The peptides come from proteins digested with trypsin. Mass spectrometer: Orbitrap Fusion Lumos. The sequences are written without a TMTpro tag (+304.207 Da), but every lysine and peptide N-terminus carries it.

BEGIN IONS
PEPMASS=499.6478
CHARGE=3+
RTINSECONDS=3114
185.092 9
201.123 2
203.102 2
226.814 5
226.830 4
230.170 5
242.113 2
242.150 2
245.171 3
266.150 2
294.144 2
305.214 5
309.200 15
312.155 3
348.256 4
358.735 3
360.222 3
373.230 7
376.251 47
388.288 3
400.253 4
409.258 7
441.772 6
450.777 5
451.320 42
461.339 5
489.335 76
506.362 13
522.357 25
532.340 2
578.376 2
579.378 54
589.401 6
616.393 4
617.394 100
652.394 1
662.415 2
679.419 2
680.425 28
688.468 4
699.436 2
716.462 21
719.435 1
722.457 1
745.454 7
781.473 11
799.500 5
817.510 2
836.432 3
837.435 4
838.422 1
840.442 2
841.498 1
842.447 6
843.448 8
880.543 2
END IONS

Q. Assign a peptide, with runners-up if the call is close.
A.
  AIQVTTGAK (99%)

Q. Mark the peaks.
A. 617.394 [b3], 489.335 [b2], 579.378 [y3], 376.251 [b1], 451.320 [y1], 680.425 [y4], 522.357 [y2], 716.462 [b4], 781.473 [y5], 185.092 [TT-H2O internal], 589.401 [a3], 799.500 [b5-H2O], 305.214 [intact tag], 461.339 [a2], 348.256 [a1], 688.468 [a4], 817.510 [b5], 203.102 [TT internal], 201.123 [VT internal], 880.543 [y6], 662.415 [y4-H2O], 699.436 [b4-NH3], 242.150 [IQ internal]

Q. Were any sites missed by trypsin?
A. Missed cleavages: none.

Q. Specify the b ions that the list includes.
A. b1, b2, b3, b4 and b5.